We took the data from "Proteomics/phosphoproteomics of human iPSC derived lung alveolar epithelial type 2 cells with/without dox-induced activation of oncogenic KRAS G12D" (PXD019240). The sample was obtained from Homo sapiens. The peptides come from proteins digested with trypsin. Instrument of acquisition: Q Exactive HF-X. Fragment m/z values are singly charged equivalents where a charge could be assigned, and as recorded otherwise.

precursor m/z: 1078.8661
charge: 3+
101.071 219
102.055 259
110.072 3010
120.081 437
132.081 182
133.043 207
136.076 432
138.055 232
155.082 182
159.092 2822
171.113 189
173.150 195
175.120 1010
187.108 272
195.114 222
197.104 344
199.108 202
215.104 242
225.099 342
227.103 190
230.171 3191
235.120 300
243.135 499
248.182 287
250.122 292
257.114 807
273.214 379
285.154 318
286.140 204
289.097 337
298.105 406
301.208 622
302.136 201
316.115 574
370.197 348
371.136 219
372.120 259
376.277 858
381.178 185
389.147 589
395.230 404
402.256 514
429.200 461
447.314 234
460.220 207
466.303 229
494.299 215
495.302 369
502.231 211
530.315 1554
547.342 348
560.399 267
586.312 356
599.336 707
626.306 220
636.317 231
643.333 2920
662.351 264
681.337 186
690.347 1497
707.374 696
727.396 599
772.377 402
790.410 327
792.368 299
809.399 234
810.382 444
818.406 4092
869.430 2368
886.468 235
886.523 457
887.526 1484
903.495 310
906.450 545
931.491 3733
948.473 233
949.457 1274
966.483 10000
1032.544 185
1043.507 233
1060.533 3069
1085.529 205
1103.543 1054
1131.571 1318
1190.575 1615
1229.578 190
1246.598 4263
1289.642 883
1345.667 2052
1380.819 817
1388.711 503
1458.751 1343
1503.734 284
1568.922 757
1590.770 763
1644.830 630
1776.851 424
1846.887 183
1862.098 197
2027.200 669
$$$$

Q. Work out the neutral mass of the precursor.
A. Take the m/z, subtract 1.00728, multiply what remains by 3, and you get 3233.576 Da.

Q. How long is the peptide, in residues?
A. 26 residues in total.

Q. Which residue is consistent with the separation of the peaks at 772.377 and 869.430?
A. Here the gap is 97.053, a match for proline (P) with its residue mass of 97.053.

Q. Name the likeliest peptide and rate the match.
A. [+229.1629]-ATQC[+57.0215]QLEADVLWSDVVSHPPEGPWQR, 99%

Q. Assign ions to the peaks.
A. y1 at 175.120, y4 at 586.312, y5 at 643.333, y6 at 772.377, y7 at 869.430, y8 at 966.483, y9 at 1103.543, y10 at 1190.575, y11 at 1289.642, y12 at 1388.711, y13 at 1503.734, y14 at 1590.770, y15 at 1776.851, b1 at 301.208, b2 at 402.256, b3 at 530.315, b4 at 690.347, b5 at 818.406, b6 at 931.491, b7 at 1060.533, b8 at 1131.571, b9 at 1246.598, b10 at 1345.667, b11 at 1458.751, b12 at 1644.830, b14 at 1846.887, y5-NH3 at 626.306, y8-H2O at 948.473, y8-NH3 at 949.457, y9-H2O at 1085.529, y11-H2O^2+ at 636.317, b7-NH3 at 1043.507, b9-NH3 at 1229.578, a1 at 273.214, a4 at 662.351, a5 at 790.410, a6 at 903.495, a7 at 1032.544, int. GP at 155.082, int. VS at 187.108, int. PP at 195.114, int. SH-CO at 197.104, int. PE-CO at 199.108, int. DV at 215.104, int. SH at 225.099, int. PE at 227.103, int. HP at 235.120, int. LE at 243.135, int. ADV at 286.140, int. QC[+57.0215] at 289.097, int. EAD-H2O at 298.105, int. SDV at 302.136, int. EAD at 316.115, int. WSD-H2O at 371.136, int. PPEG at 381.178, int. WSD at 389.147, int. LEAD at 429.200, int. LWSD at 502.231, imm(Q) at 101.071, imm(E) at 102.055, imm(H) at 110.072, imm(C(cam)) at 133.043, imm(W) at 159.092, whole tag at 230.171

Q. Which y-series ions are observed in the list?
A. y1, y4, y5, y6, y7, y8, y9, y10, y11, y12, y13, y14 and y15.

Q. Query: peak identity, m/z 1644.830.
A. That's b12 at m/z 1644.830, in other words the first 12 residues (ATQCQLEADVLW), charge 1+.

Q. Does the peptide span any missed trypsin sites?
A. Missed sites: 0.

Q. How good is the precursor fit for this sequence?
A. Taking 1078.8662 as the calculated m/z, the error equals -0.1 ppm.